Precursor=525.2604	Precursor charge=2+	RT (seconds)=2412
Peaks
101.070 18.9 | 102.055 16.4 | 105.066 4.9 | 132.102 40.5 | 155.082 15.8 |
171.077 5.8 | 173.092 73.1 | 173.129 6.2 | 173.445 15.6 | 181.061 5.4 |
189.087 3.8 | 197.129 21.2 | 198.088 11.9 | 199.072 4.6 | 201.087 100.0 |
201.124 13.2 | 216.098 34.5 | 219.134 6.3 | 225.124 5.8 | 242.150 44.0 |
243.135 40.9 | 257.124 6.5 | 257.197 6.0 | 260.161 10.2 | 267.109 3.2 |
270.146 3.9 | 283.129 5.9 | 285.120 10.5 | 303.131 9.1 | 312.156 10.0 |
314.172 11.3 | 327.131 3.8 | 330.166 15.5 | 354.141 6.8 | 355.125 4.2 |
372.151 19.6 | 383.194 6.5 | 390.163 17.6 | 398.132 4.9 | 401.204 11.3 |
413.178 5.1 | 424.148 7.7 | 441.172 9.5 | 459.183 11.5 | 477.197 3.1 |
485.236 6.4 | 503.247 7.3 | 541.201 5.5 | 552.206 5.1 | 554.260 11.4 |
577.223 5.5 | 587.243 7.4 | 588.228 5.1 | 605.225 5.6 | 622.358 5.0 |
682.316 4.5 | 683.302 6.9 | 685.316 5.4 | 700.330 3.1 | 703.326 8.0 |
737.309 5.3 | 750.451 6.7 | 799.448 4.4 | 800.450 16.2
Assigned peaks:
132.102,y1
260.161,y2
201.087,b2
314.172,b3
401.204,b4
703.326,b7
242.150,y2-H2O
243.135,y2-NH3
330.166,y3-NH3
383.194,b4-H2O
685.316,b7-H2O
173.092,a2
285.120,internal SNT-H2O
303.131,internal SNT
390.163,internal SSNT
101.070,imm. Q
102.055,imm. E
Interpretation: AEISSNTSQL
How sure: 99%
Also possible: none in contention
Modifications: none
Precursor error: +2.5 ppm
Explained intensity: 54%
Cleavages seen: 6 of 9
From protein: HMG box transcription factor BBX (BBX, Q8WY36)
Organism: Homo sapiens
Order not shown by the fragments: A1-E2, S5-T7

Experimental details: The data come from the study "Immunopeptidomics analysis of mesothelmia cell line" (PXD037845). The sample was prepared from Homo sapiens. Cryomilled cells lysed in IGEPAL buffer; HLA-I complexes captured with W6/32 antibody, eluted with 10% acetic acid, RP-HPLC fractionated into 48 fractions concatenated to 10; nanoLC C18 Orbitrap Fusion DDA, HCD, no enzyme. Protease digestion: not performed. Data were collected on Orbitrap Fusion.